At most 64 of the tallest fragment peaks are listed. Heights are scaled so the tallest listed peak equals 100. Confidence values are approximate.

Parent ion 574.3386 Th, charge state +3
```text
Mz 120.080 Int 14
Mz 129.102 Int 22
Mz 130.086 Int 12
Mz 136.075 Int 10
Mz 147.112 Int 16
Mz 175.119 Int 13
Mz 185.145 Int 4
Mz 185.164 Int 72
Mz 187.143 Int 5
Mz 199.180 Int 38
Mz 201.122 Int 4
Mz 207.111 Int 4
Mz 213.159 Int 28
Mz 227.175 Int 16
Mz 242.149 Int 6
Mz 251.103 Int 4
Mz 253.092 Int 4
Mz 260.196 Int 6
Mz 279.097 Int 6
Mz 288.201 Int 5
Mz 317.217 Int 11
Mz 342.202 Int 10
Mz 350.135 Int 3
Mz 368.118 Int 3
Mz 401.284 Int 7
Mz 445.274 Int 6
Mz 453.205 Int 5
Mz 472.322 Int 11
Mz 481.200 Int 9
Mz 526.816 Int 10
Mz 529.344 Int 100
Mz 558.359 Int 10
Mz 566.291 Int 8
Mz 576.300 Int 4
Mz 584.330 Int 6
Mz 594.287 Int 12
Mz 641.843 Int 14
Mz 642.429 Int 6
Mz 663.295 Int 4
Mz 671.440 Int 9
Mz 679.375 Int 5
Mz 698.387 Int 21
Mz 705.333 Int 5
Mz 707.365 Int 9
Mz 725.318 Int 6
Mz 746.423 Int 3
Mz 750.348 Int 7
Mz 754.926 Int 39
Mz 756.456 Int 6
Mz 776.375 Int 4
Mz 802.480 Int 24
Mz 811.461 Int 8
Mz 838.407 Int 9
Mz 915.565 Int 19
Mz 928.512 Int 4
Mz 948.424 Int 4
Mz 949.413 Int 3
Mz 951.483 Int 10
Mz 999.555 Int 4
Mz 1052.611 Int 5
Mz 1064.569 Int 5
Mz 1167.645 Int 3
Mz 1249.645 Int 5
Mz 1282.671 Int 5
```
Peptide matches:
1. VLLLDDHLMILQGIK - 99%
Modifications: none
Elemental formula: C79H137N19O21S
Calculated mass: 1719.9957 Da
Mass error: -1.0 ppm
Intensity explained: 57%
Measured neutral mass: 1719.994 Da
Residues the ladder does not order: none
Fragment matches: y1-H2O at 129.102 | y1-NH3 at 130.086 | y1 at 147.112 | a2 at 185.164 | internal LL-CO at 199.180 | b2 at 213.159 | internal LL at 227.175 | internal LQ at 242.149 | internal DH at 253.092 | y2 at 260.196 | y3 at 317.217 | internal LLD at 342.202 | internal DDH at 368.118 | y4 at 445.274 | internal LDDH at 481.200 | y9^2 at 526.816 | y5 at 558.359 | y10^2 at 584.330 | y11^2 at 641.843 | y6 at 671.440 | y12^2 at 698.387 | y13^2 at 754.926 | y7 at 802.480 | y14^2 at 811.461 | y8 at 915.565 | y10 at 1167.645 | y11 at 1282.671

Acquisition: The sample originates from Bacillus atrophaeus ATCC 9372. Conditions of this sample: strain: ATCC 9372; material: spores; extract: SDS-PAGE single band, trypsin digest. Digestion was done with trypsin. Note that the instrument was Q Exactive HF.